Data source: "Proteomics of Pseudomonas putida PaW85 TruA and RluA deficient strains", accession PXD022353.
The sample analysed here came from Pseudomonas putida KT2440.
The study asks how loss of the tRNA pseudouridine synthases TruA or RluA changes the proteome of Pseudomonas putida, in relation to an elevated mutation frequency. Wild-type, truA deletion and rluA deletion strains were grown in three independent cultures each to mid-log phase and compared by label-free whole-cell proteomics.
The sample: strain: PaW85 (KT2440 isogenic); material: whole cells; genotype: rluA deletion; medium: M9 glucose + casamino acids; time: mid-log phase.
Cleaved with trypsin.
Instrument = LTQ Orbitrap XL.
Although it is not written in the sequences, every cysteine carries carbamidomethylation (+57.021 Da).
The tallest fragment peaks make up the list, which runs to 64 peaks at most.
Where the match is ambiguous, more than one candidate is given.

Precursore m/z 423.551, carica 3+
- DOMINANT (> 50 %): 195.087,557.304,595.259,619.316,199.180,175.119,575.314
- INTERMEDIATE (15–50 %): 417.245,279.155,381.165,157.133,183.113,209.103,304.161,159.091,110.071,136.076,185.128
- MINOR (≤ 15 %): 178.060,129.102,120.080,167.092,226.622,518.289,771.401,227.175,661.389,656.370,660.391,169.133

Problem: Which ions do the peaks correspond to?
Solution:
175.12 y(1)
304.16 y(2)
417.25 y(3)
518.29 y(4)
575.31 y(5)
195.09 b(2)
381.17 b(3)
595.26 b(5)
557.30 y(5)-H2O
279.16 y(5)-H2O(2+)
656.37 y(6)-H2O
771.40 y(7)-H2O
167.09 a(2)
110.07 Imm-H
159.09 Imm-W

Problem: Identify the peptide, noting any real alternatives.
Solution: GHWVDVGTLER - 0.99

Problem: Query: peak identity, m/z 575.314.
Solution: The ion observed at m/z 575.314 is y(5). It represents the last 5 residues (GTLER), charge 1+.

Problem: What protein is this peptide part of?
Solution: N-acetylmuramate alpha-1-phosphate uridylyltransferase (murU, Q88QT2), residues 201 to 211.

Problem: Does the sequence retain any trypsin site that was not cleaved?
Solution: None were missed.

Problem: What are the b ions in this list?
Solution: b2, b3 and b5.